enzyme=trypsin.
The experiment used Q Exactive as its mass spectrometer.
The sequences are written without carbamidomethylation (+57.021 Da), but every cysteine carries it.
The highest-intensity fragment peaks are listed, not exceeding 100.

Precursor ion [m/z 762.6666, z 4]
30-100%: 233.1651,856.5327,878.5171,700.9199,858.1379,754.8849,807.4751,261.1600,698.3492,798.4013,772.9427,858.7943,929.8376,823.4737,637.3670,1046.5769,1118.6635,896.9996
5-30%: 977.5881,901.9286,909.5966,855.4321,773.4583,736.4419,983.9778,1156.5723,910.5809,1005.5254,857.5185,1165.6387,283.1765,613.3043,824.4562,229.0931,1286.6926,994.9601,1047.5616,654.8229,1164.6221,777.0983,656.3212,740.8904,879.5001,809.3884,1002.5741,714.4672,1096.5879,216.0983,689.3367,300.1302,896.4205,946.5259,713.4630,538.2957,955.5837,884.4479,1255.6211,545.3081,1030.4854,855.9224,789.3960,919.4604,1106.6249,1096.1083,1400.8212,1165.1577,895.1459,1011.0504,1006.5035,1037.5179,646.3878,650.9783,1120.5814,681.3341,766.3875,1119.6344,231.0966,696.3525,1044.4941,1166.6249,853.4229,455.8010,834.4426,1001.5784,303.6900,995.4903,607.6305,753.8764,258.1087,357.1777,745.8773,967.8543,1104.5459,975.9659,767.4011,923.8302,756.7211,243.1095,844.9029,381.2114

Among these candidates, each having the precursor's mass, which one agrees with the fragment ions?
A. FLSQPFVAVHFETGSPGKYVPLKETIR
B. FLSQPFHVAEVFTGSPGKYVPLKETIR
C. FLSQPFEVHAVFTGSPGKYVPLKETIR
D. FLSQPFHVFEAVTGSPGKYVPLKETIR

Option B, FLSQPFHVAEVFTGSPGKYVPLKETIR.

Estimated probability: 99%
Matched peaks:
ion	m/z
a2	233.1651
b2	261.1600
int(PGK)	283.1765
int(PGKYV)	545.3081
y5	646.3878
int(PFHVAE)	681.3341
b19^3	698.3492
y12^2	700.9199
y14^2	772.9427
y15^2	823.4737
y7	856.5327
y23^3	858.1379
y16^2	896.9996
y25^3	929.8376
y17^2	946.5259
y8	955.5837
y18^2	1011.0504
y19^2	1046.5769
y20^2	1096.1083
y9	1118.6635
b10	1156.5723
y21^2	1164.6221
y23^2	1286.6926
y12	1400.8212